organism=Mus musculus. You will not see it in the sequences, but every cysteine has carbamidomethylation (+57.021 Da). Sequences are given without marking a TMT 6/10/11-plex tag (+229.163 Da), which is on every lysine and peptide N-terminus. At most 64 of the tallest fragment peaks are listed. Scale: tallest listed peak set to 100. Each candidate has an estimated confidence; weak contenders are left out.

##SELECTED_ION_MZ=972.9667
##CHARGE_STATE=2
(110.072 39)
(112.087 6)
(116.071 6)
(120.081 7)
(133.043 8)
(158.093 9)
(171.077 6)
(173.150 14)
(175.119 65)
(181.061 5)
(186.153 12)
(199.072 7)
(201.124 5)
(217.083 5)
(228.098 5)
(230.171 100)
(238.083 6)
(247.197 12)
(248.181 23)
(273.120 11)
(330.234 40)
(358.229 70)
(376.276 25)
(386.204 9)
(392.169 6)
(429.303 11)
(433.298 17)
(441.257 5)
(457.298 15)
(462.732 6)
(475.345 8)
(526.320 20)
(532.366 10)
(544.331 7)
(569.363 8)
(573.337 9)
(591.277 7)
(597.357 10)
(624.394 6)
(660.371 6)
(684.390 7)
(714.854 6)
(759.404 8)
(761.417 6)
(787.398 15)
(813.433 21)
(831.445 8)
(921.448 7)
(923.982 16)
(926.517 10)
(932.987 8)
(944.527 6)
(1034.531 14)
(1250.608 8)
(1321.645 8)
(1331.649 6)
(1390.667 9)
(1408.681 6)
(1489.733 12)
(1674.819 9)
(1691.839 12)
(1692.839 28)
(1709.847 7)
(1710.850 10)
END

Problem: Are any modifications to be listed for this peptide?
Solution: Yes, it carries phosphorylation on S3.

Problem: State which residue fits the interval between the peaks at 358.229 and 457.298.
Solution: Spacing 99.069 -> valine (V), residue mass 99.068.

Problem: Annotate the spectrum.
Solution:
- y1, 175.119
- y5, 573.337
- y6, 660.371
- y7, 761.417
- y8, 921.448
- y9, 1034.531
- y11, 1250.608
- y12, 1321.645
- b1, 358.229
- b2, 457.298
- y1-NH3, 158.093
- y2-NH3, 273.120
- y3-NH3, 386.204
- y13-H3PO4, 1390.667
- y14-H3PO4, 1489.733
- b3-H3PO4, 526.320
- b4-H3PO4, 597.357
- b5-H3PO4, 684.390
- b6-H3PO4, 813.433
- b7-H3PO4, 926.517
- b11-H3PO4, 1331.649
- a1, 330.234
- a2, 429.303
- prec-H3PO4 2+, 923.982
- internal SE-H2O, 199.072
- internal SE, 217.083
- imm(R-NH3), 112.087
- imm(C(cam)), 133.043
- cleaved tag, 230.171

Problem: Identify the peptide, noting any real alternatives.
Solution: QVS(ph)ASELCTSGILDR
Confidence: fairly high

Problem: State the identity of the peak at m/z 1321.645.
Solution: It is y12 at m/z 1321.645: the last 12 residues (ASELCTSGILDR), charge 1+.

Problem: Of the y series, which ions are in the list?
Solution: y1, y5, y6, y7, y8, y9, y11 and y12.

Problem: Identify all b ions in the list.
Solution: b1 and b2.